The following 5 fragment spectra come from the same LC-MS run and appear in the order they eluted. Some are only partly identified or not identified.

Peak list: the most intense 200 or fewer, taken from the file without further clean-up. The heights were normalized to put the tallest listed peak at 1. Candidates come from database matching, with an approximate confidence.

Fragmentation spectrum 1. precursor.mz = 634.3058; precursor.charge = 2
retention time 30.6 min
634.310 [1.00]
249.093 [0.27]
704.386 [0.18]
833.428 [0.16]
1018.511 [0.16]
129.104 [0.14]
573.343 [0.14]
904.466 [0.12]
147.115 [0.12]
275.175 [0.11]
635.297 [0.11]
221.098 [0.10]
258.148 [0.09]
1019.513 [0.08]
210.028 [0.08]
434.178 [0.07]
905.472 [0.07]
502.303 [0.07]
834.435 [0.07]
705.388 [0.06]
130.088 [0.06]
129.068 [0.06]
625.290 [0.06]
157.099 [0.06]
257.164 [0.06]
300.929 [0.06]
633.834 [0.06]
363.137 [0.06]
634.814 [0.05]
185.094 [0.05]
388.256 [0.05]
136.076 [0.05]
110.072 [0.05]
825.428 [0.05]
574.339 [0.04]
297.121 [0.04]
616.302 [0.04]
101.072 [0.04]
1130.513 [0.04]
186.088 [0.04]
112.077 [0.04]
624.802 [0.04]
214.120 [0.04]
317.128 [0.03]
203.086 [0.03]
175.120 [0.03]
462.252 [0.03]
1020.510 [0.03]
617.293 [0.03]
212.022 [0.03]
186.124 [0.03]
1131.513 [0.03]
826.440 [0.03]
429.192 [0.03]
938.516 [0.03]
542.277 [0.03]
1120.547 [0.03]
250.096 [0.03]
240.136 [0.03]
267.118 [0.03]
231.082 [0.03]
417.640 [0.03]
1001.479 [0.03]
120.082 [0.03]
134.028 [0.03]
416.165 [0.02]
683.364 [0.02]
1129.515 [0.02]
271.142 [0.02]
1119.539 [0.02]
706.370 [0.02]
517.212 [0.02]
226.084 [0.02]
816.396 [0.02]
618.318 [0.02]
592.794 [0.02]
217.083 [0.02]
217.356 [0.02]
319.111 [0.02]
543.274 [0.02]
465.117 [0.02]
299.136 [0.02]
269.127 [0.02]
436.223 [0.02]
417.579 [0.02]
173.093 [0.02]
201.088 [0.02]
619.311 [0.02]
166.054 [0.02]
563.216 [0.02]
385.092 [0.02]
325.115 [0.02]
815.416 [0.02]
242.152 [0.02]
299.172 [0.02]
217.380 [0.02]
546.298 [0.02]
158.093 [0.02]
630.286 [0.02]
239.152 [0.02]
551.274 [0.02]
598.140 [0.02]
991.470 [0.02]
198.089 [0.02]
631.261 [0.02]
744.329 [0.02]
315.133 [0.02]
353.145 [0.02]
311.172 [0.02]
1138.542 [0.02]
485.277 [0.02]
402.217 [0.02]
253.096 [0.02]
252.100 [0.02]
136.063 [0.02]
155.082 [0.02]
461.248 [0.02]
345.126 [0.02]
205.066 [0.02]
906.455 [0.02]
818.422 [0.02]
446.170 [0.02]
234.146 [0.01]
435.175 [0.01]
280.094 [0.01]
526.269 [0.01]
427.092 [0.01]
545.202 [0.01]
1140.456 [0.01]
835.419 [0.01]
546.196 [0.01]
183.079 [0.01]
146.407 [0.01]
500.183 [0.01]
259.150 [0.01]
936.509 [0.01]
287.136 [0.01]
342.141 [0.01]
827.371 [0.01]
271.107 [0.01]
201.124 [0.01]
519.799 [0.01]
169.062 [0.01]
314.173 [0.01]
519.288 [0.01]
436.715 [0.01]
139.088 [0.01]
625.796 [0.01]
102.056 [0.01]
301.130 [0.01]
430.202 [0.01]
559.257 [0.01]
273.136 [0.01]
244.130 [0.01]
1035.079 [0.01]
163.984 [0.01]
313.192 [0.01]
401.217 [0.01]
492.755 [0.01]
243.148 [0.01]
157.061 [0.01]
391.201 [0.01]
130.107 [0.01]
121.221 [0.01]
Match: M[Oxidation]TNAEMANIQK at M+1
Est. probability: 99%
Fragment ions: Imm-Q = 101.07, Imm-E = 102.06, y1-H2O = 129.10, y1-NH3 = 130.09, y1-H2O+i = 130.11, y1 = 147.12, int. NA-CO = 158.09, int. AE-CO = 173.09, int. AE-H2O = 183.08, b2-CH4SO = 185.09, int. NA = 186.09, int. AE = 201.09, int. MA = 203.09, a2 = 221.10, b2-H2O = 231.08, int. IQ = 242.15, b2 = 249.09, b2+i = 250.10, y2-H2O = 257.16, y2-NH3 = 258.15, y2-NH3+i = 259.15, int. TNA-H2O = 269.13, y2 = 275.18, int. TNA = 287.14, int. NAE-H2O = 297.12, b3-CH4SO = 299.14, int. ANI = 299.17, int. NAE = 315.13, b3-H2O = 345.13, b3 = 363.14, y3 = 388.26, b4-H2O = 416.17, b4 = 434.18, y4-NH3 = 485.28, y4 = 502.30, b5-H2O = 545.20, b5-NH3 = 546.20, y10-H2O(2+) = 551.27, b5 = 563.22, y5 = 573.34, parent-H2O(2+) = 624.80, parent-NH3(2+) = 625.29, parent-NH3(2+)+i = 625.80, y6 = 704.39, y6+i = 705.39, y7-H2O = 815.42, y7-NH3 = 816.40, y7 = 833.43, y7+i = 834.44, y8 = 904.47, y8+i = 905.47, y9-NH3 = 1001.48, y9 = 1018.51, y9+i = 1019.51, y9+2i = 1020.51

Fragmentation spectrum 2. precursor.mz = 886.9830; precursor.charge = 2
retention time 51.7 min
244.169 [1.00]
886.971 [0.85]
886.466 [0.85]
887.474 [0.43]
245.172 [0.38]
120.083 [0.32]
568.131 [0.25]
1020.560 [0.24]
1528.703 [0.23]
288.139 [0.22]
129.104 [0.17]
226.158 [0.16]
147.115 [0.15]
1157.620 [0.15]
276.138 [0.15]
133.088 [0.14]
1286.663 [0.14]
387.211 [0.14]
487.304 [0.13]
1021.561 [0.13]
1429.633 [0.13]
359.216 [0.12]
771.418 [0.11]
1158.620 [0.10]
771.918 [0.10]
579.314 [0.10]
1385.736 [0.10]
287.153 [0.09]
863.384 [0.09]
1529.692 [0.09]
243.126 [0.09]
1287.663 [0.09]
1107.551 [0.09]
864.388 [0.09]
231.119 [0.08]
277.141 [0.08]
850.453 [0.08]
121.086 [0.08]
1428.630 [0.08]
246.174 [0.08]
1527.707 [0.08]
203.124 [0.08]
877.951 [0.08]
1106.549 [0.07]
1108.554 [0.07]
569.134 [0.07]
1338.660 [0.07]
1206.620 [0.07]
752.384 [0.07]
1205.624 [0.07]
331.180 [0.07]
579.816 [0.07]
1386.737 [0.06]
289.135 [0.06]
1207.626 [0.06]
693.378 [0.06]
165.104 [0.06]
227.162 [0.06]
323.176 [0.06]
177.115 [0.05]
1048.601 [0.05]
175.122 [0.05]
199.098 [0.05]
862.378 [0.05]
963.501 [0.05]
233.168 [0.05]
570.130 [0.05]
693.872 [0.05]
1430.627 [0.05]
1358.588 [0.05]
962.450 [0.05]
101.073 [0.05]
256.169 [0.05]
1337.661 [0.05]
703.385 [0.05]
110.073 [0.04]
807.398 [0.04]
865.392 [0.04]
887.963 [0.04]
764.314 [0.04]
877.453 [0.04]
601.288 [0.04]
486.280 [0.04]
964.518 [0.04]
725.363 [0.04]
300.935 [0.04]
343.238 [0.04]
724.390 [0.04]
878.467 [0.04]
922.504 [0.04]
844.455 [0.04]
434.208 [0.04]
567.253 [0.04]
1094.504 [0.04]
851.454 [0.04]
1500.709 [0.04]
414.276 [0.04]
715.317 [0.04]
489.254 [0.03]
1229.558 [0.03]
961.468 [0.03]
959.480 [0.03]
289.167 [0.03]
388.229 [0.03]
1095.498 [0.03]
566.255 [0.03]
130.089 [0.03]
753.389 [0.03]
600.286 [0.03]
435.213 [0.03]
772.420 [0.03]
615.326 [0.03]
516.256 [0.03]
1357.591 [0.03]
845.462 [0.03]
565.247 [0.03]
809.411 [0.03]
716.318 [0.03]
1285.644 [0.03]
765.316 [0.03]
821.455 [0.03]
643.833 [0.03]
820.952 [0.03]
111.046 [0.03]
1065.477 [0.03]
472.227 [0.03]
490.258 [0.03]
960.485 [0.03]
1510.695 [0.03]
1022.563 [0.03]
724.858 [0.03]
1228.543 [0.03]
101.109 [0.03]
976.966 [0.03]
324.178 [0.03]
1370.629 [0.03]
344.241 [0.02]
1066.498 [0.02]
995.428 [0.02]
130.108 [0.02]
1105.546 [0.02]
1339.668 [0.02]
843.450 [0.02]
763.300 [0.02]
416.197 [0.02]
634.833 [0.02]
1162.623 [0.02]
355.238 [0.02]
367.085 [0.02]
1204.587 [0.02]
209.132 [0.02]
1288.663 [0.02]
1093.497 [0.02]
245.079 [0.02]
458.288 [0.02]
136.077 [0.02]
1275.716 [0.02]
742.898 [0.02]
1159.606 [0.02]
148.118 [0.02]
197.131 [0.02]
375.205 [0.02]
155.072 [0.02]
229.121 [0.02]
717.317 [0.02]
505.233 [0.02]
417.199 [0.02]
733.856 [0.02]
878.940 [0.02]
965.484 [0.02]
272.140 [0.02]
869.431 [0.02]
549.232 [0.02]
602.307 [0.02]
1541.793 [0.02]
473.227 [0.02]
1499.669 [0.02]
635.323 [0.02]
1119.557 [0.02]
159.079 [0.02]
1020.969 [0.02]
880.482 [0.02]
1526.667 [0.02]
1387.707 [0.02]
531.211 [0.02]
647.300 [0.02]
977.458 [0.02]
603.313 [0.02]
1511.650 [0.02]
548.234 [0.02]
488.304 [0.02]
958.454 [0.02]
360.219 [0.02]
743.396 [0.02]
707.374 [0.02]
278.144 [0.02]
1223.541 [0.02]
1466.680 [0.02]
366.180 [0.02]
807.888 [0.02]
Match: MVGVVEHGLFTDVVNR at M+1
Est. probability: 90%
Fragment ions: Imm-H = 110.07, Imm-F = 120.08, Imm-F+i = 121.09, y1 = 175.12, a2 = 203.12, b2 = 231.12, int. VGV = 256.17, y2-NH3 = 272.14, b3 = 288.14, y2 = 289.17, int. VGVV = 355.24, a4 = 359.22, a4+i = 360.22, int. VEH = 366.18, b4 = 387.21, a5 = 458.29, b5 = 486.28, y4 = 487.30, y4+i = 488.30, y10(2+) = 579.31, y10(2+)+i = 579.82, b6 = 615.33, y11-H2O(2+) = 634.83, y11-NH3(2+) = 635.32, y11(2+) = 643.83, y12(2+) = 693.38, y6 = 703.39, a7 = 724.39, y13(2+) = 742.90, y13(2+)+i = 743.40, b7 = 752.38, b7+i = 753.39, y14(2+) = 771.42, y14(2+)+i = 771.92, y14(2+)+2i = 772.42, b8 = 809.41, y15(2+) = 820.95, y15(2+)+i = 821.46, y7 = 850.45, y7+i = 851.45, parent-NH3(2+) = 877.95, y9 = 1020.56, y9+i = 1021.56, y9+2i = 1022.56, y10 = 1157.62, y10+i = 1158.62, b12 = 1285.64, y11 = 1286.66, y11+i = 1287.66, y11+2i = 1288.66, y12 = 1385.74, y12+i = 1386.74

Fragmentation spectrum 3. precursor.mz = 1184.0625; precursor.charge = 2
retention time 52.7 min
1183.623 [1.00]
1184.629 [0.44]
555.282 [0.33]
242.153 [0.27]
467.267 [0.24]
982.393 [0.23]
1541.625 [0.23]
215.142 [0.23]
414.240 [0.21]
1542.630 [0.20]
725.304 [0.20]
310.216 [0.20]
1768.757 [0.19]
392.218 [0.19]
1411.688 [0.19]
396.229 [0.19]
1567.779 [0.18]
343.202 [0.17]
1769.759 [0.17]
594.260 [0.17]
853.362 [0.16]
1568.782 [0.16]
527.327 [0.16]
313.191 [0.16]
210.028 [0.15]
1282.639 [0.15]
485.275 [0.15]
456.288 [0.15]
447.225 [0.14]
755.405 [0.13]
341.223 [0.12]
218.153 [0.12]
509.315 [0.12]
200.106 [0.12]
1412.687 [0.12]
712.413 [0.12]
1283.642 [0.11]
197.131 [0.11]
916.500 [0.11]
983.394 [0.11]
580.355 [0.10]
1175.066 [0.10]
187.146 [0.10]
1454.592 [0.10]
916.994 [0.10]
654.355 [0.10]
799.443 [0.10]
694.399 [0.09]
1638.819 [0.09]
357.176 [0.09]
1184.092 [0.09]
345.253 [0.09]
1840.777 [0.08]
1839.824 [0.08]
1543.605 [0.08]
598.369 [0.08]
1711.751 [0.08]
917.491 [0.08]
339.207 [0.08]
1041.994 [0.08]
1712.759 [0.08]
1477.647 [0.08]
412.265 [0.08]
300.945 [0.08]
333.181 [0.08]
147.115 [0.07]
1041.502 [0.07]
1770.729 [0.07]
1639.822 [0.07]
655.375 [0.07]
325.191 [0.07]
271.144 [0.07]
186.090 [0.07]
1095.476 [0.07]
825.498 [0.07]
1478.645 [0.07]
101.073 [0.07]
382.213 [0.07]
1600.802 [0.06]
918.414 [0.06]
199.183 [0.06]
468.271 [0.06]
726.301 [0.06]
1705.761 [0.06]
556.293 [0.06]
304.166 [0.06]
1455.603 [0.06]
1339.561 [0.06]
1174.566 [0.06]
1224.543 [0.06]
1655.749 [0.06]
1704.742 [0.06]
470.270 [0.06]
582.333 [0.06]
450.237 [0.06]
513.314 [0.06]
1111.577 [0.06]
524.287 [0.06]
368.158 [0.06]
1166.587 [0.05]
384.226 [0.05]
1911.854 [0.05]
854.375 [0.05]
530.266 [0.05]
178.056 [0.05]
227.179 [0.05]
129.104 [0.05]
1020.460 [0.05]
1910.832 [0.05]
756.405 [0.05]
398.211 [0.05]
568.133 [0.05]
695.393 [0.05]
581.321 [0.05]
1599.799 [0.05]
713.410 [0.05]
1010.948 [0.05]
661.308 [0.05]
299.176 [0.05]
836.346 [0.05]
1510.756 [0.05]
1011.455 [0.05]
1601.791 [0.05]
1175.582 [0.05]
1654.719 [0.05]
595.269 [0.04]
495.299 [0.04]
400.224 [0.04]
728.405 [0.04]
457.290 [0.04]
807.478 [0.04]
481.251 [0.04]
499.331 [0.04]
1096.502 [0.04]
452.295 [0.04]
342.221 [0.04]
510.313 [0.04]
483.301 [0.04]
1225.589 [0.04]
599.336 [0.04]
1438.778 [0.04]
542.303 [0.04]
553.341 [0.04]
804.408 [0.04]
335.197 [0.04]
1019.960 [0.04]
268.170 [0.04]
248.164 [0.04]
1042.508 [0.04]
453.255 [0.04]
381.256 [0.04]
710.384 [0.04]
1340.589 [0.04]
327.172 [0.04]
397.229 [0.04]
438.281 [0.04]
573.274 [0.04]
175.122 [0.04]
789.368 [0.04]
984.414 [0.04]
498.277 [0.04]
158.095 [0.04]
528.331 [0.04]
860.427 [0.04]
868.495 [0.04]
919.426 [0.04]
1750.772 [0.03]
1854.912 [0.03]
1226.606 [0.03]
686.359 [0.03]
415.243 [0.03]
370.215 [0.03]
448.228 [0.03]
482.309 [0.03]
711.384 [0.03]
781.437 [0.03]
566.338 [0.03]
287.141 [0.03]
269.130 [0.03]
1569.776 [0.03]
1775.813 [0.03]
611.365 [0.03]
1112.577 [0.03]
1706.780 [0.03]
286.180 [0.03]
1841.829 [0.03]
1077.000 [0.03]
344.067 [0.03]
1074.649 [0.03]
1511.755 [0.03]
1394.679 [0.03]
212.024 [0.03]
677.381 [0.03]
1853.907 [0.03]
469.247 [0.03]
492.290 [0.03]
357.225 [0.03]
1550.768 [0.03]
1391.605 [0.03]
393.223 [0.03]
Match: ITIQAAGGLSDDEIEQMM[Oxidation]NDAK at M+1
Est. probability: 95%
Fragment ions: Imm-Q = 101.07, y1-H2O = 129.10, y1 = 147.12, int. AGG = 186.09, a2 = 187.15, b2-H2O = 197.13, int. AAG = 200.11, b2 = 215.14, y2 = 218.15, int. QAA = 271.14, int. AGGL = 299.18, b3-H2O = 310.22, int. IQA = 313.19, int. TIQ-H2O = 325.19, y3 = 333.18, int. TIQ = 343.20, int. IQAA = 384.23, int. TIQA = 414.24, int. TIQA+i = 415.24, b4-H2O = 438.28, y4 = 447.23, y4+i = 448.23, b4 = 456.29, b4+i = 457.29, a5 = 499.33, b5-H2O = 509.32, b5 = 527.33, b5+i = 528.33, y5-CH4SO = 530.27, b6-H2O = 580.36, y5 = 594.26, y5+i = 595.27, b6 = 598.37, b7 = 655.38, y6-CH4SO = 661.31, b8-H2O = 694.40, b8 = 712.41, y6 = 725.30, y6+i = 726.30, y7-CH4SO = 789.37, b9-H2O = 807.48, b9 = 825.50, y7-NH3 = 836.35, y7 = 853.36, y8-CH4SO = 918.41, y8 = 982.39, y8+i = 983.39, y19-H2O(2+) = 1010.95, y19-H2O(2+)+i = 1011.46, y19(2+) = 1019.96, y19(2+)+i = 1020.46, y9 = 1095.48, parent-H2O(2+) = 1174.57, parent-H2O(2+)+i = 1175.07, y10 = 1224.54, y11 = 1339.56, y12 = 1454.59, y12+i = 1455.60, y13 = 1541.63, y13+i = 1542.63, y14 = 1654.72, y15 = 1711.75, y15+i = 1712.76, y16-H2O = 1750.77, y16 = 1768.76, y16+i = 1769.76, y17 = 1839.82, y18 = 1910.83

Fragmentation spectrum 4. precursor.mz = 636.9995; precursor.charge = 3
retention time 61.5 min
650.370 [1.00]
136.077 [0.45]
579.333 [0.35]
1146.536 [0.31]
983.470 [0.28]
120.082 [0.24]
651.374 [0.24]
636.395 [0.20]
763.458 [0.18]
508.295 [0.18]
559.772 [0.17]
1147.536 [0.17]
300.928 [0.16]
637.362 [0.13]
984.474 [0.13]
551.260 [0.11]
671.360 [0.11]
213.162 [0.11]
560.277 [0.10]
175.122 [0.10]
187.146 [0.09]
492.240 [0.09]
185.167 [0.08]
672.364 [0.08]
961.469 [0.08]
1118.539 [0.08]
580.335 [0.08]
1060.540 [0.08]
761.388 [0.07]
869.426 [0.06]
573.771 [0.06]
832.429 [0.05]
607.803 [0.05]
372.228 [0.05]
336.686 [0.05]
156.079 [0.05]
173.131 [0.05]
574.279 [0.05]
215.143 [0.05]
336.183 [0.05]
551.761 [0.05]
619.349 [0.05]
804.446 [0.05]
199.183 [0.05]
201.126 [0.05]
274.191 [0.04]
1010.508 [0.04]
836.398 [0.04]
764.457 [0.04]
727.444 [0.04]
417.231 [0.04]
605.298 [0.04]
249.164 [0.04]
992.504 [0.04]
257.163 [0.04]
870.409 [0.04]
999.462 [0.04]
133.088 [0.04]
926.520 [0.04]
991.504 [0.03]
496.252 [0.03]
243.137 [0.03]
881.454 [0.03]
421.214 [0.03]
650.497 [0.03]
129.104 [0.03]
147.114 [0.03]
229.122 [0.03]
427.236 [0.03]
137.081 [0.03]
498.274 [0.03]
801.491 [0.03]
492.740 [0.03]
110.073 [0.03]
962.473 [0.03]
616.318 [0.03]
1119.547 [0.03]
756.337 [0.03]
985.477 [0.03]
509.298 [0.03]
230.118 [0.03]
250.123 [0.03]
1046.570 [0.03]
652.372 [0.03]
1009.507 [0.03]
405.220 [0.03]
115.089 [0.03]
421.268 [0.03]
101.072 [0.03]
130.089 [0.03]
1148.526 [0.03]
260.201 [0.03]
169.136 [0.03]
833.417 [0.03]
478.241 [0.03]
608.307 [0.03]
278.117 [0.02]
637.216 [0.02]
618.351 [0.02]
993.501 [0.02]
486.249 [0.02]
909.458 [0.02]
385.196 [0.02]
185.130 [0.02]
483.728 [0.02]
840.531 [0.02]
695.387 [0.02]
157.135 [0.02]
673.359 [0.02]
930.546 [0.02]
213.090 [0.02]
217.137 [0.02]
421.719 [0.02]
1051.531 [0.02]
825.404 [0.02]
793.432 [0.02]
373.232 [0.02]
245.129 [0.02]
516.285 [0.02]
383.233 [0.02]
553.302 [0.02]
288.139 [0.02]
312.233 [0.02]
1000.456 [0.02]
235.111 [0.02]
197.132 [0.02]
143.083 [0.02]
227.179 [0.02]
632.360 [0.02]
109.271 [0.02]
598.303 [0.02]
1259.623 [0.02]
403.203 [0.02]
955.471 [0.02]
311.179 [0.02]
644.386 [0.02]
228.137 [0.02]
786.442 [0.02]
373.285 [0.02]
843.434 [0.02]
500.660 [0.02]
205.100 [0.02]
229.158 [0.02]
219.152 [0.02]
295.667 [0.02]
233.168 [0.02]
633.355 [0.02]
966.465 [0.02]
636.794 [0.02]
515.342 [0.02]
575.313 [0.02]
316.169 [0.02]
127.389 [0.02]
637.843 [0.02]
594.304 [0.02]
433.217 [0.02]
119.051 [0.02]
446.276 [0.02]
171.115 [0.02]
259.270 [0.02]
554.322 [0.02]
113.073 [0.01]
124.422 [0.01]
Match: FGLDH[Carbamidomethyl]EINYIAASFVR
Est. probability: 45%
Could also be: [Carbamidomethyl]-FGLDHEINYIAASFVR (20%); FGLD[Carbamidomethyl]HEINYIAASFVR (5%); anything else (30%)
Positional isomers that this scan does not fully resolve.
Fragment ions (first sequence): Imm-H = 110.07, int. AA-CO = 115.09, Imm-F = 120.08, Imm-Y = 136.08, Imm-Y+i = 137.08, int. AA = 143.08, int. IA-CO = 157.14, int. GL = 171.12, y1 = 175.12, int. IA = 185.13, int. LD-CO = 201.13, b2 = 205.10, int. EI-CO = 215.14, int. IN = 228.14, int. LD = 229.12, int. AAS = 230.12, int. SF = 235.11, int. EI = 243.14, int. NY-CO = 250.12, y2-NH3 = 257.16, y2 = 274.19, int. NY = 278.12, a4 = 405.22, b4 = 433.22, b8-NH3(2+) = 483.73, b8(2+) = 492.24, b8(2+)+i = 492.74, y4 = 508.30, y4+i = 509.30, int. H[Carbamidomethyl]EIN = 551.26, b9(2+) = 573.77, y5 = 579.33, y5+i = 580.34, y6-H2O = 632.36, y6 = 650.37, y6+i = 651.37, y6+2i = 652.37, b6 = 756.34, y7 = 763.46, y7+i = 764.46, b7 = 869.43, y15(2+) = 881.45, y8 = 926.52, a8 = 955.47, b8 = 983.47, b8+i = 984.47, b8+2i = 985.48, a9 = 1118.54, a9+i = 1119.55, b9 = 1146.54, b9+i = 1147.54, b10 = 1259.62

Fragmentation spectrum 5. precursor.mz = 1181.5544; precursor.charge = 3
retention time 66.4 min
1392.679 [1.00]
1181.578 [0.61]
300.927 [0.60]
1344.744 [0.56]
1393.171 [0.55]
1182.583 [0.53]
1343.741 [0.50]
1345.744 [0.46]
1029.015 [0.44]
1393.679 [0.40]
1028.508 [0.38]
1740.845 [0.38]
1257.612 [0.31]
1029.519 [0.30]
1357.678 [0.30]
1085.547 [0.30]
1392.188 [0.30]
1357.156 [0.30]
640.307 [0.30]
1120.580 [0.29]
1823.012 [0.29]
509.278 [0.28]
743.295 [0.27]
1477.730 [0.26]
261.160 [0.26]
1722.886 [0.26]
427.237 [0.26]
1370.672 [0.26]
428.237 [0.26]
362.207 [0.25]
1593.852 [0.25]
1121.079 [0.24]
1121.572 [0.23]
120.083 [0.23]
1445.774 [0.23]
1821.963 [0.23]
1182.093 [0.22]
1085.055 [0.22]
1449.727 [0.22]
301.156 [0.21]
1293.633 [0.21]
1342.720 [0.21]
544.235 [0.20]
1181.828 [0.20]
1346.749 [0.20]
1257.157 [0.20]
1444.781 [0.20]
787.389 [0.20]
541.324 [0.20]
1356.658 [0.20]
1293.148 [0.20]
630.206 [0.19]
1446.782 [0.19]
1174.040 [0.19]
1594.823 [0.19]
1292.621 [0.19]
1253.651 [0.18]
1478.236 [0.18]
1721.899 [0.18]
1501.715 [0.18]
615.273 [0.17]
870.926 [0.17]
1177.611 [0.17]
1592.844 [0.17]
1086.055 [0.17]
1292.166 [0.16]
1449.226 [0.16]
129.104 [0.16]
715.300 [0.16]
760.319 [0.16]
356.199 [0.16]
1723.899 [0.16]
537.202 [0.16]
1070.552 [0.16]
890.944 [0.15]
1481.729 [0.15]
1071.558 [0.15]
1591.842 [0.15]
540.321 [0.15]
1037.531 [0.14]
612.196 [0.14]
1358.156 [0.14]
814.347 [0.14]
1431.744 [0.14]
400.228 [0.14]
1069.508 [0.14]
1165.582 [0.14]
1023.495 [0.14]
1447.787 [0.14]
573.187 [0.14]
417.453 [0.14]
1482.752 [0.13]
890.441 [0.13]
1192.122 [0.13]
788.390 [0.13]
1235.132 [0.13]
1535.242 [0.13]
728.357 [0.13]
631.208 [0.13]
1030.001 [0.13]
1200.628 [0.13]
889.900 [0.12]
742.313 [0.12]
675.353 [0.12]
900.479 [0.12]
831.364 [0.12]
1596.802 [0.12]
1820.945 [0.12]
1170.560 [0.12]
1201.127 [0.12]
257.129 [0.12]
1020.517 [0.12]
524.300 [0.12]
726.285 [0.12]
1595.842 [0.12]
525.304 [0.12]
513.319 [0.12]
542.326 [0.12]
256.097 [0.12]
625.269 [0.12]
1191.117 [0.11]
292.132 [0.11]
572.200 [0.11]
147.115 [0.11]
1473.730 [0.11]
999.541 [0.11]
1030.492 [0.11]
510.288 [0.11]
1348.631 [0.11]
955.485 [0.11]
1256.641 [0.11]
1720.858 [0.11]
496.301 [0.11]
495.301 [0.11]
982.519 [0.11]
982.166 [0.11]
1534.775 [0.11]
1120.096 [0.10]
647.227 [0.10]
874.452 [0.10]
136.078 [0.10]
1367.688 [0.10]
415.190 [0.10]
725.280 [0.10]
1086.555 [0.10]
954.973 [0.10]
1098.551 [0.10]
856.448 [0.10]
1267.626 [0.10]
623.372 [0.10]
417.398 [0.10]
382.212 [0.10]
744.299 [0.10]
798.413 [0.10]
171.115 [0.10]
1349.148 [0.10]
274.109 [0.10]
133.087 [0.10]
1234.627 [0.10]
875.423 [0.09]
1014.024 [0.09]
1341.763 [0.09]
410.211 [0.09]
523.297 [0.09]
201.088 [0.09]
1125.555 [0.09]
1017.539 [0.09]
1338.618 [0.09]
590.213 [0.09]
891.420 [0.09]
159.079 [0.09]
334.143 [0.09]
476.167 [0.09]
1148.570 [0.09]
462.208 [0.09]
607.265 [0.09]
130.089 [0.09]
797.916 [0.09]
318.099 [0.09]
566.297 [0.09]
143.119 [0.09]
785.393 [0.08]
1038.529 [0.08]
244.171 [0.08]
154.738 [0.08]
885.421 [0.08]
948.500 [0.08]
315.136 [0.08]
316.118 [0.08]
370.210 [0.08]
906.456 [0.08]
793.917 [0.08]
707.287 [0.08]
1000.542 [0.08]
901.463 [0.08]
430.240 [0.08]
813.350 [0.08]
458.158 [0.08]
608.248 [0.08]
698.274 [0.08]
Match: ASDSDNGLAEDDLAIFEGQLNTTQHLFMFTNK
Est. probability: 90%
Fragment ions: Imm-F = 120.08, y1-H2O = 129.10, y1-NH3 = 130.09, y1 = 147.12, b2 = 159.08, b3-H2O = 256.10, y2 = 261.16, b3 = 274.11, int. EGQ = 315.14, int. AED = 316.12, int. DSD = 318.10, int. FEG = 334.14, int. QLN = 356.20, y3 = 362.21, int. DDLA = 415.19, b5-H2O = 458.16, b5 = 476.17, y4 = 509.28, b6-H2O = 572.20, b6-NH3 = 573.19, b6 = 590.21, b7-NH3 = 630.21, b7-NH3+i = 631.21, y5 = 640.31, b7 = 647.23, y11-H2O(2+) = 675.35, b8-H2O = 742.31, b8-NH3 = 743.30, b8-NH3+i = 744.30, b8 = 760.32, y6 = 787.39, y6+i = 788.39, y13(2+) = 797.92, y13(2+)+i = 798.41, b9-H2O = 813.35, b9 = 831.36, y15(2+) = 890.44, y15(2+)+i = 890.94, y7 = 900.48, y16(2+) = 954.97, y8-NH3 = 1020.52, y17(2+) = 1028.51, y17(2+)+i = 1029.02, y17(2+)+2i = 1029.52, y8 = 1037.53, y8+i = 1038.53, y18(2+) = 1085.06, y19(2+) = 1120.58, y19(2+)+i = 1121.08, y19(2+)+2i = 1121.57, y9-NH3 = 1148.57, y9 = 1165.58, y21(2+) = 1234.63, y21(2+)+i = 1235.13, y22(2+) = 1292.17, y23(2+) = 1356.66, y23(2+)+i = 1357.16, y11 = 1367.69, y24(2+) = 1392.19, y12 = 1481.73, y13 = 1594.82, y14 = 1722.89, y14+i = 1723.90

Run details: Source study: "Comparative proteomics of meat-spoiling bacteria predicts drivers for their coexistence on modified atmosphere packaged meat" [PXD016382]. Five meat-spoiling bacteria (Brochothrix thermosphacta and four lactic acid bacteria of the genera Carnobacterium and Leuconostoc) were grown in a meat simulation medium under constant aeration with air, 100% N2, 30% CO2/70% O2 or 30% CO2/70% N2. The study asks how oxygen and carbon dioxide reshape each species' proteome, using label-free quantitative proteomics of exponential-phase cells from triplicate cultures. Conditions of this sample: material: bacterial cells; medium: meat simulation medium; time: exponential growth phase. The proteins had been digested by trypsin. Spectra were recorded on Q Exactive HF-X using HCD fragmentation.